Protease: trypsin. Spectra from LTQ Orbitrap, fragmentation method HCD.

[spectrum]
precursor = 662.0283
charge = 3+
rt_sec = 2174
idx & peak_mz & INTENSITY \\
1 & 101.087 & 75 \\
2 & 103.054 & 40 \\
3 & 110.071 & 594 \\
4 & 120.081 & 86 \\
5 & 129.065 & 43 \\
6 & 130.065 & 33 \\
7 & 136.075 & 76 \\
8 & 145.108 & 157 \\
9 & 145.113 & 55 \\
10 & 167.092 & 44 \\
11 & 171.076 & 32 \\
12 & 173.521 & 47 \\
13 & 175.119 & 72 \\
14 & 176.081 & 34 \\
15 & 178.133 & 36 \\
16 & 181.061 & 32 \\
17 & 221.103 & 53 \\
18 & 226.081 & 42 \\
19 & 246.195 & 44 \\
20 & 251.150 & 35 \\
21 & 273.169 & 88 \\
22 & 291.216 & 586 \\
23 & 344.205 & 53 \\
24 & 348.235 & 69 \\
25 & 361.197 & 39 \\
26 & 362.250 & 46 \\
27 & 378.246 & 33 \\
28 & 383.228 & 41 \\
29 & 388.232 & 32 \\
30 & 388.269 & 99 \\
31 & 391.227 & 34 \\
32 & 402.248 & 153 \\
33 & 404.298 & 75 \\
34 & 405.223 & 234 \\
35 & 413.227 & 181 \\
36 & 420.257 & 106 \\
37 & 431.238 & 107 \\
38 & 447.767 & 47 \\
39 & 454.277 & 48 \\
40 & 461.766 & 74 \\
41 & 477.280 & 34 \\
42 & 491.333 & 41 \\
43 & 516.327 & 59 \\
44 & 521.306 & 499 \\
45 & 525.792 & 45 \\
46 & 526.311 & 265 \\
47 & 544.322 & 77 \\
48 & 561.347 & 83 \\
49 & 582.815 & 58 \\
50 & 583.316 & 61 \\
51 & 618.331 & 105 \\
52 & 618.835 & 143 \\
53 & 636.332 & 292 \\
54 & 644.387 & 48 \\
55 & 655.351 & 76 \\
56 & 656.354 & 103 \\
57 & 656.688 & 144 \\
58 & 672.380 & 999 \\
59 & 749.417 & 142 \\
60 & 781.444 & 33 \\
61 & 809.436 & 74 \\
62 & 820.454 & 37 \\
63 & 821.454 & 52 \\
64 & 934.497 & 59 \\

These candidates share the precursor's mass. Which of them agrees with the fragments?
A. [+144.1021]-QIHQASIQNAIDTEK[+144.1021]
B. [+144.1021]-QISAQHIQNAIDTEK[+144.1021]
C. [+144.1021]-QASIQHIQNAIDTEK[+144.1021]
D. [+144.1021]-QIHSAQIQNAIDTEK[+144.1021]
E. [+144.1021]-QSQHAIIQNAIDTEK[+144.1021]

Chosen: C ([+144.1021]-QASIQHIQNAIDTEK[+144.1021]).

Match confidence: confident, 99%
Labelled peaks:
- 110.07: imm(H)
- 145.11: whole tag
- 251.15: int(HI)
- 273.17: b1
- 291.22: y1
- 344.21: b2
- 402.25: y2-H2O
- 405.22: b6^2+
- 413.23: b3-H2O
- 420.26: y2
- 431.24: b3
- 461.77: b7^2+
- 516.33: a4
- 521.31: y3
- 525.79: b8^2+
- 526.31: b4-H2O
- 544.32: b4
- 582.82: b9^2+
- 583.32: b9^2+ 13C
- 618.33: b10^2+
- 618.84: b10^2+ 13C
- 636.33: y4
- 644.39: a5
- 655.35: b5-NH3
- 656.35: precursor-NH3^3+
- 656.69: precursor-NH3^3+ 13C
- 672.38: b5
- 749.42: y5
- 781.44: a6
- 809.44: b6
- 820.45: y6
- 934.50: y7